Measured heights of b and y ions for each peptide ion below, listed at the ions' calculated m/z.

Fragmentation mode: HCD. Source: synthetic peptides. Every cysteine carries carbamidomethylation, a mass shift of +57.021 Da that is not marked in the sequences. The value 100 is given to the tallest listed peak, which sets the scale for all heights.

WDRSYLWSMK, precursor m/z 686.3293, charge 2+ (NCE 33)
147.113   100 = y1,
1094.505   71 = b8,
365.185   67 = y3,
278.153   57 = y2,
821.394   55 = b6,
1007.473   47 = b7,
535.776   44 = y8++,
1225.546   34 = b9,
551.265   24 = y4,
547.756   16 = b8++,
708.310   16 = b5,
664.349   12 = y5,
458.215   10 = b3,
545.247   6 = b4,
504.240   5 = b7++

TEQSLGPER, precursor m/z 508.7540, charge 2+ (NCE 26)
458.230   100 = y8++,
458.236   100 = y4,
786.410   77 = y7,
658.352   64 = y6,
231.098   61 = b2,
393.709   30 = y7++,
571.320   26 = y5,
401.214   19 = y3,
359.156   19 = b3,
446.188   12 = b4,
559.272   9 = b5,
175.119   7 = y1,
616.294   4 = b6,
286.164   2 = y5++,
915.453   2 = y8

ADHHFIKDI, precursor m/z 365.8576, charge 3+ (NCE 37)
324.130   100 = b3,
461.189   69 = b4,
247.129   62 = y2,
375.224   59 = y3,
132.102   59 = y1,
608.258   31 = b5,
187.071   14 = b2,
488.308   9 = y4

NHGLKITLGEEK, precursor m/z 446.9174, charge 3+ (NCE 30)
676.351   100 = y6,
462.219   79 = y4,
575.304   57 = y5,
252.109   55 = b2,
276.155   36 = y2,
422.215   34 = b4,
544.322   24 = y10++,
309.131   24 = b3,
789.435   22 = y7,
550.310   22 = b5,
147.113   18 = y1,
332.200   14 = b6++,
459.269   10 = y8++,
382.724   8 = b7++,
532.298   7 = b10++,
663.394   7 = b6,
917.530   5 = y8,
612.851   5 = y11++,
338.679   3 = y6++,
395.221   3 = y7++,
764.441   3 = b7,
288.155   3 = y5++,
596.820   3 = b11++,
515.811   1 = y9++

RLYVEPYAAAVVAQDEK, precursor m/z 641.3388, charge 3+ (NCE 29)
689.346   100 = y6,
661.367   88 = b5,
496.764   87 = b8++,
590.278   69 = y5,
788.415   62 = y7,
532.282   58 = b9++,
859.452   40 = y8,
567.801   37 = b10++,
921.483   36 = b7,
379.713   34 = b6++,
992.520   29 = b8,
930.489   27 = y9,
1134.594   27 = b10,
461.245   26 = b7++,
147.113   21 = y1,
1063.557   20 = b9,
519.241   19 = y4,
617.335   18 = b11++,
391.182   15 = y3,
1001.526   15 = y10,
276.155   14 = y2,
394.711   9 = y7++,
745.380   8 = y14++,
217.132   6 = b3++,
331.187   4 = b5++

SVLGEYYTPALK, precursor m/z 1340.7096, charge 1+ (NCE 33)
428.287   100 = y4,
529.334   19 = y5,
692.398   13 = y6,
260.197   13 = y2,
855.461   11 = y7,
486.256   10 = b5,
300.192   9 = b3

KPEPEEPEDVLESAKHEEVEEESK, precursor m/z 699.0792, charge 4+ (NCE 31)
710.336   100 = b6,
822.392   96 = y14++,
765.850   84 = y13++,
1051.458   53 = b9,
701.328   50 = y12++,
695.327   38 = y18+++,
929.439   36 = y16++,
234.145   36 = y2,
526.233   29 = b9++,
1150.526   25 = b10,
581.293   25 = b5,
871.926   21 = y15++,
355.198   21 = b3,
1115.485   19 = y9,
558.246   15 = y9++,
1151.540   15 = b20++,
622.294   14 = y10++,
575.767   14 = b10++,
548.597   14 = y14+++,
936.431   12 = b8,
621.273   11 = y5,
226.155   11 = b2,
720.341   11 = y6,
657.812   11 = y11++,
1042.487   11 = y18++,
492.230   10 = y4,
147.113   10 = y1,
978.426   9 = y8,
993.961   9 = y17++,
849.384   8 = y7,
404.198   7 = b7++,
468.719   7 = b8++,
632.309   6 = b11++,
363.187   6 = y3,
581.620   6 = y15+++,
813.706   6 = y21+++,
619.962   5 = y16+++,
355.671   3 = b6++,
807.388   3 = b7,
1243.580   3 = y10,
452.250   3 = b4,
1263.610   3 = b11,
648.978   3 = b17+++,
696.830   2 = b12++,
691.992   2 = b18+++,
510.902   1 = y13+++